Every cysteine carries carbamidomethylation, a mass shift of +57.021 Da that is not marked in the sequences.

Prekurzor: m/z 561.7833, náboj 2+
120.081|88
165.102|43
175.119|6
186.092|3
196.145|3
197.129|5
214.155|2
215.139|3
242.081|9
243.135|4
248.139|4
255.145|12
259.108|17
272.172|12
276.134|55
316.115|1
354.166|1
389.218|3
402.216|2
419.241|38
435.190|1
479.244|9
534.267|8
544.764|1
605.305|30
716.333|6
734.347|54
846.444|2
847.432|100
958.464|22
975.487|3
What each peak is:
mz,ion
120.081,immonium F
175.119,y1
215.139,internal IE-CO
243.135,internal IE
248.139,a2
255.145,y2-NH3
259.108,b2-NH3
272.172,y2
276.134,b2
316.115,internal EAN[Deamidated]
389.218,b3
402.216,y3-NH3
419.241,y3
479.244,y8-H2O++
534.267,y4
605.305,y5
716.333,y6-H2O
734.347,y6
847.432,y7
958.464,y8-NH3
975.487,y8
Likeliest peptide: FQIEAN[Deamidated]FPR
Confidence in the match: very high
PTMs: deamidation on N6
Monoisotopic mass: 1121.5506 Da
Precursor mass error: +1.3 ppm
Share of listed intensity explained: 87%
Bond coverage: 8 of 8
Species: Homo sapiens
Order taken from the database: none

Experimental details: Species sampled: Homo sapiens. The protease here was trypsin. Acquired with HCD fragmentation.